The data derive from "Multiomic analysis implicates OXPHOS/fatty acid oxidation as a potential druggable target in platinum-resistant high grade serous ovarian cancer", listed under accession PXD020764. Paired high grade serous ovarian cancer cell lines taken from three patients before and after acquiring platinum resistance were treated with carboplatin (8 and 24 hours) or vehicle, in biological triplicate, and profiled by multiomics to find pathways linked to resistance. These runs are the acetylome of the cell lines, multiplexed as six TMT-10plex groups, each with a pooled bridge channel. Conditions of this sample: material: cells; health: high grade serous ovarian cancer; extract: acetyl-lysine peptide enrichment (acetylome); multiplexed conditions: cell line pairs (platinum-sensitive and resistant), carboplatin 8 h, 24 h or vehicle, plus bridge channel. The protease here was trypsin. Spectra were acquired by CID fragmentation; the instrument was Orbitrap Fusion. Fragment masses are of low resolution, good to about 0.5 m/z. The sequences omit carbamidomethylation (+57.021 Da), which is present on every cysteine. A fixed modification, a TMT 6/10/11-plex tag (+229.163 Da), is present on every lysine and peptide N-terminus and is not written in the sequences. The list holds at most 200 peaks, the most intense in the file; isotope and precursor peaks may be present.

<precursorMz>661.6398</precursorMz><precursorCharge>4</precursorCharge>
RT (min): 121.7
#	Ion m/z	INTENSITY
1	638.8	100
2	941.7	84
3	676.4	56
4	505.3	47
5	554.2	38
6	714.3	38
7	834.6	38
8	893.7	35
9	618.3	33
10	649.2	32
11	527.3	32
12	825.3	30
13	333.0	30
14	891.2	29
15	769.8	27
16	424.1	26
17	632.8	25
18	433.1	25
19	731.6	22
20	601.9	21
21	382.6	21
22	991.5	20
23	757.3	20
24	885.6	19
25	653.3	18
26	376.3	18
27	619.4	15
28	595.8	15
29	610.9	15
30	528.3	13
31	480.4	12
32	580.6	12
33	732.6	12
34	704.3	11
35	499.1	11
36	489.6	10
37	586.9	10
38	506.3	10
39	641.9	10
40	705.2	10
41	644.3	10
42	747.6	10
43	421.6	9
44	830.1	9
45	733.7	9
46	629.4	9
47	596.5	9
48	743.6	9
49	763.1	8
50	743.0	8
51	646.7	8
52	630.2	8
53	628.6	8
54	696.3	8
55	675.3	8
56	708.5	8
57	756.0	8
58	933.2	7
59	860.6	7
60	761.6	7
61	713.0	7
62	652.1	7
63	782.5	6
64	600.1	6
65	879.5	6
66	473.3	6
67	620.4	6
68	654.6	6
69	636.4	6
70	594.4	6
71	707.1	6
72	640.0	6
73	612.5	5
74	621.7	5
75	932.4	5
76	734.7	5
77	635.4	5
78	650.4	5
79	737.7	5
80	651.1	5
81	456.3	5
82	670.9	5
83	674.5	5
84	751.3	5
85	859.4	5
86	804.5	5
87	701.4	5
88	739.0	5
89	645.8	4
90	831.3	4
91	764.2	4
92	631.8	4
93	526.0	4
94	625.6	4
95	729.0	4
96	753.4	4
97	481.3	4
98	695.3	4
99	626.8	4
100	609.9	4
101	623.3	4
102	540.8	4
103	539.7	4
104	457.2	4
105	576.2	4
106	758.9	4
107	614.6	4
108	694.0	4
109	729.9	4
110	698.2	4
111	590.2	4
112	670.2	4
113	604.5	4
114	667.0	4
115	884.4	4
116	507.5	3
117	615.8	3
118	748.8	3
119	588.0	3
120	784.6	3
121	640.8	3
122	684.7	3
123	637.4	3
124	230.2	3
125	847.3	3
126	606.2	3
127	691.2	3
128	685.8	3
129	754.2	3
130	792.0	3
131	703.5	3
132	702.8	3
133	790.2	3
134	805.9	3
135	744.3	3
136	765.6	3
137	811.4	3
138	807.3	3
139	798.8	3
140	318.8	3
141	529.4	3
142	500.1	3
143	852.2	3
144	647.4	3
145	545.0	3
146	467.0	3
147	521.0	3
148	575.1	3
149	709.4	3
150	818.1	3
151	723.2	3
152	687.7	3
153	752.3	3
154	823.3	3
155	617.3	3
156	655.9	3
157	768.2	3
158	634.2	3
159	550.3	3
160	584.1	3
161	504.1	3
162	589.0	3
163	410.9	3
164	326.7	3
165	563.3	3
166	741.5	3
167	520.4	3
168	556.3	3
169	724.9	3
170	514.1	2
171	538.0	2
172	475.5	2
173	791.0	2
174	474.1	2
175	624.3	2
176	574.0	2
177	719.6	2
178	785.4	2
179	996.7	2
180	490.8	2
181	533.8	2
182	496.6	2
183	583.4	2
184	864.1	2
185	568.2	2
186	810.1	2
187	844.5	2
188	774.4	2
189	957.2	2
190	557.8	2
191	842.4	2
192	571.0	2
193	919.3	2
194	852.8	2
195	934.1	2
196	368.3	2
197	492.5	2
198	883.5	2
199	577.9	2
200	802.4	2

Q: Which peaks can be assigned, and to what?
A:
| m/z | ion |
|---|---|
| 376.3 | y1 |
| 505.3 | y2 |
| 618.3 | y3 |
| 731.6 | y4 |
| 649.2 | y8²⁺ |
| 769.8 | y10²⁺ |
| 456.3 | b2 |
| 527.3 | b3 |
| 333.0 | b4²⁺ |
| 433.1 | b6²⁺ |
| 554.2 | b8²⁺ |
| 743.0 | b11²⁺ |
| 638.8 | b14³⁺ |
| 676.4 | b15³⁺ |
| 506.3 | y2 iso1 |
| 528.3 | b3 iso1 |
| 619.4 | y3 iso1 |
| 732.6 | y4 iso1 |

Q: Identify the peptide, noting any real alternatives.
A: LLAHVTLELQHYHQLLEK (0.99)

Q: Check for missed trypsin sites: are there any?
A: None.